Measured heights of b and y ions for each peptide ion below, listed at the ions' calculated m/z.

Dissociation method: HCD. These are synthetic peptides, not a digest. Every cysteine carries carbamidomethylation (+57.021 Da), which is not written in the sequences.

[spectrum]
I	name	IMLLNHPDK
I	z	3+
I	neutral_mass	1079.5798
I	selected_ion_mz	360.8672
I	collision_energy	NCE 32
       m/z     Height        Ion
   359.193        100         y3
   723.378         47         y6
   610.294         31         y5
   147.113         29         y1
   245.132         28         b2
   262.140         26         y2
   496.251         18         y4
   836.462         16         y7
   362.193          7       y6^2
   418.735          6       y7^2
   305.651          3       y5^2
   248.629          2       y4^2
   358.216          2         b3
   180.100          1       y3^2

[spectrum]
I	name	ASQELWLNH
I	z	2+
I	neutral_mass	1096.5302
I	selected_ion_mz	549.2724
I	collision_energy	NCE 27
       m/z     Height        Ion
   569.283        100         y4
   156.077         81         y1
   811.410         74         y6
   682.367         72         y5
   383.204         57         y3
   270.120         43         y2
   159.076         22         b2
   416.178         22         b4
   939.468         16         y7
   470.238         14       y7^2
   529.262         11         b5
   287.135          9         b3
   513.754          8       y8^2
   715.341          6         b6
   341.687          5       y5^2
  1026.500          3         y8
   828.425          2         b7